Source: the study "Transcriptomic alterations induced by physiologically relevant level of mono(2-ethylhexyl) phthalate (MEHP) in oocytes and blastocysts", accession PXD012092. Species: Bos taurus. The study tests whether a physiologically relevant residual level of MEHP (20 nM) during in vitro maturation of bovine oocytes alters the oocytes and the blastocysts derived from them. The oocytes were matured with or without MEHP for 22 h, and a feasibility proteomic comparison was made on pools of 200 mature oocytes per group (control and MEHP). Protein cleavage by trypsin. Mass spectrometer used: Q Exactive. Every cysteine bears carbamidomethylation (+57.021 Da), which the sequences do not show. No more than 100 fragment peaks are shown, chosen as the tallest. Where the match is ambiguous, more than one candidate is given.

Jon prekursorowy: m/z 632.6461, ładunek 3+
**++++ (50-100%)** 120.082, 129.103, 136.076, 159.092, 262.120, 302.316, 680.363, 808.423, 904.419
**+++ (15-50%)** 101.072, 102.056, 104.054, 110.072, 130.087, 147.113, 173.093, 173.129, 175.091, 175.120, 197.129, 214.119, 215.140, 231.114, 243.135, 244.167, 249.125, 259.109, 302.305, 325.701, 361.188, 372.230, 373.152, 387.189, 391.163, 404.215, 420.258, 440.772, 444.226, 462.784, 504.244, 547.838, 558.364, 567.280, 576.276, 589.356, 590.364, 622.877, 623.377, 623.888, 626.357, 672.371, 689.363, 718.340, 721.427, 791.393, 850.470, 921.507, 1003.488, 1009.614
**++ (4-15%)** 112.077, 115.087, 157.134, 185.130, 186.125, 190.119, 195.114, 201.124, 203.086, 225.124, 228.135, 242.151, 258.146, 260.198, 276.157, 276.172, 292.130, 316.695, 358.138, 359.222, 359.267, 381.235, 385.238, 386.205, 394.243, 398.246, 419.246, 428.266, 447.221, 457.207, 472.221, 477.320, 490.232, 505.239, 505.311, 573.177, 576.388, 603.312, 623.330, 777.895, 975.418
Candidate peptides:
#1 EFNVNENQLQLYQEK | very strong, 99%
Modifications: none
Molecular formula: C83H126N22O29
Monoisotopic mass: 1894.9061 Da
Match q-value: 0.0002
Source protein: 1-phosphatidylinositol 4,5-bisphosphate phosphodiesterase gamma (PLCG2, A0AAA9S613)
Location: 1289-1303
Precursor neutral mass: 1894.916 Da
Residues the ladder does not order: E1-N3, N5-Q8
Labelled peaks: immonium F = 120.082; immonium Y = 136.076; y6 = 808.423; y1-H2O = 129.103; y5 = 680.363; b3-H2O = 373.152; y4 = 567.280; immonium Q = 101.072; y1 = 147.113; y6-NH3 = 791.393; y7 = 921.507; a1 = 102.056; y3-NH3 = 387.189; int FNV = 361.188; a2 = 249.125; b3 = 391.163; b2-H2O = 259.109; y1-NH3 = 130.087; y3 = 404.215; b4-H2O = 472.221; y3-H2O = 386.205; y2-H2O = 258.146; y2 = 276.157; int NEN = 358.138; b8 = 975.418; int NVNE = 457.207; b4 = 490.232